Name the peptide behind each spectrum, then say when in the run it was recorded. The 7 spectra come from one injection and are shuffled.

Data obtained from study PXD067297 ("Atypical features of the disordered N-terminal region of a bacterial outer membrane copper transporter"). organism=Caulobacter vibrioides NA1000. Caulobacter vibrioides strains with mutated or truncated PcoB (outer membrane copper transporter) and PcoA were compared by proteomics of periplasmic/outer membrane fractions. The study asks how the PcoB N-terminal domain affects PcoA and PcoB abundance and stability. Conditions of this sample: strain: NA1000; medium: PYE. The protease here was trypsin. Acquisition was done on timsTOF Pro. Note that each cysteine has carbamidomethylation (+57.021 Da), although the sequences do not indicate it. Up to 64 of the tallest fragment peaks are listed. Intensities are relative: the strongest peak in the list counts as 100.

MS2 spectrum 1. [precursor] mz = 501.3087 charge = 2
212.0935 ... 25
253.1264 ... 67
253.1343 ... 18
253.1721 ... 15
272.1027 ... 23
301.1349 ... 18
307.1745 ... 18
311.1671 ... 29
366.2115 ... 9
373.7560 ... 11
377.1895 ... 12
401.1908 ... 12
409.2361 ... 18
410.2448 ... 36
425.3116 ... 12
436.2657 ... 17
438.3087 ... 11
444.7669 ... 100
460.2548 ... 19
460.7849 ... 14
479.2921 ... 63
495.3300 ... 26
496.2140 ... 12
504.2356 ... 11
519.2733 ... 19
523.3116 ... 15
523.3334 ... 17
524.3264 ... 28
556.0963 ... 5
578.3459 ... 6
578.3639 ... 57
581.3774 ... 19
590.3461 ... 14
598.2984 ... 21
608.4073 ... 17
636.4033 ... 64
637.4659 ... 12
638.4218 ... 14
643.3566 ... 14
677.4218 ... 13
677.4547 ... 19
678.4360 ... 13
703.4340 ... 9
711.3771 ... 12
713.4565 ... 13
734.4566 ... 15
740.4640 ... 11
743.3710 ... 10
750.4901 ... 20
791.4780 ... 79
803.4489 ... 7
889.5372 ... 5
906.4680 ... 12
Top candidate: LPNVVLLPH, 0.99
Ion assignments: 444.7669 (y_8++); 791.4780 (y_7); 253.1264 (y_2); 636.4033 (b_6); 479.2921 (y_4); 578.3639 (y_5); 311.1671 (int PNV); 495.3300 (a_5); 307.1745 (b_3-H2O); 523.3334 (b_5); 608.4073 (a_6); 677.4218 (y_6); 425.3116 (int VVLL); 366.2115 (y_3)
tR = 43.4 min

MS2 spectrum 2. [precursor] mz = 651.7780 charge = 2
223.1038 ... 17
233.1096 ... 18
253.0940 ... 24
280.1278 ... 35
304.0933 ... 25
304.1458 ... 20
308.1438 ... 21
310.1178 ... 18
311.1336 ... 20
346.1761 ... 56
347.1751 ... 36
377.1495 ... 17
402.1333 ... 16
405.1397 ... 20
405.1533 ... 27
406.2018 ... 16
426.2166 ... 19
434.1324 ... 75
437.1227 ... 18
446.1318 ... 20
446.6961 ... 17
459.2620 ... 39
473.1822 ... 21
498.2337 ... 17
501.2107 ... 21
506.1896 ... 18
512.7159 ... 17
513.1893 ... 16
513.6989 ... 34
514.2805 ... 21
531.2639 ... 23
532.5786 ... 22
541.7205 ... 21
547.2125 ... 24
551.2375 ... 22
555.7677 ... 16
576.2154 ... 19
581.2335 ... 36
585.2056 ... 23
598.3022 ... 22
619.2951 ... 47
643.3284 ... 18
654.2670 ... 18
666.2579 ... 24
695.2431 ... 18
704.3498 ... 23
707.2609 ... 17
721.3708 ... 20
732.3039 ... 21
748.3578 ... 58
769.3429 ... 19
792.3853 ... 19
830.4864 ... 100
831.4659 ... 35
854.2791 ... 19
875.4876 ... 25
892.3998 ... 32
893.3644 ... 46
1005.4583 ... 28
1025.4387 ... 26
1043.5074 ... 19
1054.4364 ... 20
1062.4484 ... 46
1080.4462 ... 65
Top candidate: TMLLCTGDMGFG, 0.99
Ion assignments: 434.1324 (int CTGD); 1080.4462 (b_10); 346.1761 (b_3); 619.2951 (b_5); 1062.4484 (b_10-H2O); 459.2620 (b_4); 280.1278 (y_3); 892.3998 (b_8); 304.0933 (int GDM); 666.2579 (y_7-H2O); 405.1397 (int TGDM); 223.1038 (y_2)
tR = 50.9 min

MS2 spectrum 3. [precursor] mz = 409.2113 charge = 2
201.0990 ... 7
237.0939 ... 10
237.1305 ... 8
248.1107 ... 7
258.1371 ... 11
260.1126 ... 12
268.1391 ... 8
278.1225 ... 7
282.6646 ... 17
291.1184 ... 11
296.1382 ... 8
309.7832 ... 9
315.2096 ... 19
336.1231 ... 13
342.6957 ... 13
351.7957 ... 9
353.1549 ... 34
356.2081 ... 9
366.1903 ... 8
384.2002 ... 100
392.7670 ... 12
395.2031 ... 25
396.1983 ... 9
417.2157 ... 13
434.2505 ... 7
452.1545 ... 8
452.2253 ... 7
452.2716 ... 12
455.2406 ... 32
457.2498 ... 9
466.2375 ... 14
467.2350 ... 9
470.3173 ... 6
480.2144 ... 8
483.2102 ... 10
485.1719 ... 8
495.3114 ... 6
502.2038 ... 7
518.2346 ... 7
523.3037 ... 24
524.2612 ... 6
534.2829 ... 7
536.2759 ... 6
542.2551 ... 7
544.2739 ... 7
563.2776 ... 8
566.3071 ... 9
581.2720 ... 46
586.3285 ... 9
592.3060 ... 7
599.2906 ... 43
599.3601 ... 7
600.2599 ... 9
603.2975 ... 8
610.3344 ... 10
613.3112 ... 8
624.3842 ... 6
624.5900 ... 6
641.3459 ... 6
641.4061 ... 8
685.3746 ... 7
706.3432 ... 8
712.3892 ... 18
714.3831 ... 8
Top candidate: FVHASGLS, 0.85
Ion assignments: 384.2002 (b_3); 581.2720 (b_6-H2O); 599.2906 (b_6); 353.1549 (int HASG); 455.2406 (b_4); 395.2031 (int VHAS); 712.3892 (b_7); 356.2081 (a_3); 366.1903 (b_3-H2O); 524.2612 (b_5-H2O)
tR = 21.3 min

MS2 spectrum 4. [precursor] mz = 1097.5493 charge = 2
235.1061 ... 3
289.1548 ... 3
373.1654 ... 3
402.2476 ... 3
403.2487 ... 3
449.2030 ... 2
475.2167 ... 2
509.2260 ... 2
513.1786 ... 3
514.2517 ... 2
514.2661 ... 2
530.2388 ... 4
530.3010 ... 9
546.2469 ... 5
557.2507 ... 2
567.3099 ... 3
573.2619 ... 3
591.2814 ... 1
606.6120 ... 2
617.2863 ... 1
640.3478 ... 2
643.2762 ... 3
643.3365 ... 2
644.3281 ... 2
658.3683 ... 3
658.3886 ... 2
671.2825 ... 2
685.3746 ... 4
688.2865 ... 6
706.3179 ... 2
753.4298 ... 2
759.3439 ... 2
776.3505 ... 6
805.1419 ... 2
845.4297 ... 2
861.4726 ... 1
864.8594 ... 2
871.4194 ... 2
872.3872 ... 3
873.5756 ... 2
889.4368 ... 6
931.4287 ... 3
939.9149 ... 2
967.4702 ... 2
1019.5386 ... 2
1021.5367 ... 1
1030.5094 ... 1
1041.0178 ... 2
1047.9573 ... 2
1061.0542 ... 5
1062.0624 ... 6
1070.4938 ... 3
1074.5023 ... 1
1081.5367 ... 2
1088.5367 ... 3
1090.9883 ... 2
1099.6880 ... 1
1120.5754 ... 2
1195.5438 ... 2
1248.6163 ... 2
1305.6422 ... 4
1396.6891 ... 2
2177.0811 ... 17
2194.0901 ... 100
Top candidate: IFDTNNALGQTDFVQQLNR, 0.99
Ion assignments: 2194.0901 (parent); 530.3010 (y_4); 776.3505 (b_7); 688.2865 (b_6-NH3); 889.4368 (b_8); 1305.6422 (y_11); 1088.5367 (parent-H2O++); 402.2476 (y_3); 658.3683 (y_5); 573.2619 (b_5-H2O); 644.3281 (y_11-H2O++); 759.3439 (b_7-NH3); 1041.0178 (y_18++); 967.4702 (y_17++); 1019.5386 (y_8); 871.4194 (b_8-H2O); 1120.5754 (y_9); 1248.6163 (y_10); 591.2814 (b_5); 1074.5023 (b_10)
tR = 44.8 min

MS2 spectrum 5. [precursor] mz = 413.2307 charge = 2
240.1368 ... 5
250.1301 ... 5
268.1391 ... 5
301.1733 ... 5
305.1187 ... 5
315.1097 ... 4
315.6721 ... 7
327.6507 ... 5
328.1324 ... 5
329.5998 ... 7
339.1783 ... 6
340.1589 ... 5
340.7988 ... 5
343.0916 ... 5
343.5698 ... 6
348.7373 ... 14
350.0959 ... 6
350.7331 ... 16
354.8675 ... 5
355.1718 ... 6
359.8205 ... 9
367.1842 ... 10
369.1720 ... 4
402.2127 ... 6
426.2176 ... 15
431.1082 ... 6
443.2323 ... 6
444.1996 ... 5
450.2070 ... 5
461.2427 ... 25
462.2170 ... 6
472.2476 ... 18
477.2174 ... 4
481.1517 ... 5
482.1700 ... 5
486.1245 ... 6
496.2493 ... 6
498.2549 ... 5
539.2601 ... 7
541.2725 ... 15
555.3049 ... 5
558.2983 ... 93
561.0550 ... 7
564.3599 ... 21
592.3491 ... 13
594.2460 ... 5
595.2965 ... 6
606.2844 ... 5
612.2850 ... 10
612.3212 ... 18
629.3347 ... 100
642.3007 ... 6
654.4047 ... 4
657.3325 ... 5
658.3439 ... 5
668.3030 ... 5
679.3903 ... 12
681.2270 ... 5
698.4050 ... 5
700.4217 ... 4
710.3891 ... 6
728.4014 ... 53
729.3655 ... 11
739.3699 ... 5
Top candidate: PVAPSQAR, 0.99
Ion assignments: 629.3347 (y_6); 558.2983 (y_5); 728.4014 (y_7); 461.2427 (y_4); 612.3212 (y_6-NH3); 541.2725 (y_5-NH3); 710.3891 (y_7-H2O); 443.2323 (y_4-H2O)
tR = 13.6 min

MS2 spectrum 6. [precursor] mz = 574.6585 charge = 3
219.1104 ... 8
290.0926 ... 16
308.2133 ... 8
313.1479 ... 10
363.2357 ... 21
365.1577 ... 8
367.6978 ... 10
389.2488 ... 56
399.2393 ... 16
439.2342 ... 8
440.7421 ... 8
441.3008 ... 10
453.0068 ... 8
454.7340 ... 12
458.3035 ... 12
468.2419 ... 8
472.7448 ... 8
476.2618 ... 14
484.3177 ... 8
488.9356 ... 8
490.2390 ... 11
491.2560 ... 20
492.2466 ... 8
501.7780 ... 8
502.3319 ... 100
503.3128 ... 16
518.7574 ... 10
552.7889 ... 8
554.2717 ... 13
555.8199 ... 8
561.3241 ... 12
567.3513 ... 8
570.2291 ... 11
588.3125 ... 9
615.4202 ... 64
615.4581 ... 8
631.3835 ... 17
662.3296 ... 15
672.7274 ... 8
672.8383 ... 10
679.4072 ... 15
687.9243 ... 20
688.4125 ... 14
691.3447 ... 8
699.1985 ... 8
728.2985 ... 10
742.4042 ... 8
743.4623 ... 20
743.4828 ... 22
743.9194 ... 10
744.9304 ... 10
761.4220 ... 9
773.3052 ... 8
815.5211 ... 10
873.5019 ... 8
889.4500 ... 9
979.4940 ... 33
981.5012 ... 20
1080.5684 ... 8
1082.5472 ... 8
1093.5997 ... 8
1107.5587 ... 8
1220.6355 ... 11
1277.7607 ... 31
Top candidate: AFEPHGIGVAQILLTR, 0.99
Ion assignments: 502.3319 (y_4); 615.4202 (y_5); 389.2488 (y_3); 979.4940 (b_10); 1277.7607 (y_12); 743.4828 (y_6); 363.2357 (y_6-H2O++); 687.9243 (y_13++); 679.4072 (y_13-NH3++); 554.2717 (b_11++); 454.7340 (b_9++); 1220.6355 (b_12); 743.9194 (y_14-NH3++); 308.2133 (y_5++); 219.1104 (b_2); 1107.5587 (b_11); 484.3177 (y_4-H2O)
tR = 48.5 min

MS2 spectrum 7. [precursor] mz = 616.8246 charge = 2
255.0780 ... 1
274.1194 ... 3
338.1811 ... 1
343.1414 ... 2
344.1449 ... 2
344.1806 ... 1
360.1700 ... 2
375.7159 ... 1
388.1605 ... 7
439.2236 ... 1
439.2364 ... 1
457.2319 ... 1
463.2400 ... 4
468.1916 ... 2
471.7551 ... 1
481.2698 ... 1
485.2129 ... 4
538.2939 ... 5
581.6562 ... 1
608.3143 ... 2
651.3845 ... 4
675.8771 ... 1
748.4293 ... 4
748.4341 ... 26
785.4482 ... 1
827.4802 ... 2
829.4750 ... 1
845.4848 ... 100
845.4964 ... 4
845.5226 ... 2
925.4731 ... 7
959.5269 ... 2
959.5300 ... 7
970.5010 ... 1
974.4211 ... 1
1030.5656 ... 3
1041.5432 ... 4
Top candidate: MAANPPLVTYR, 0.99
Ion assignments: 845.4848 (y_7); 748.4341 (y_6); 388.1605 (b_4); 959.5300 (y_8); 538.2939 (y_4); 651.3845 (y_5); 485.2129 (b_5); 274.1194 (b_3); 1030.5656 (y_9); 608.3143 (parent-NH3++); 360.1700 (a_4); 468.1916 (b_5-NH3); 827.4802 (y_7-H2O); 439.2236 (y_3); 471.7551 (y_8-NH3++); 338.1811 (y_2)
tR = 29.0 min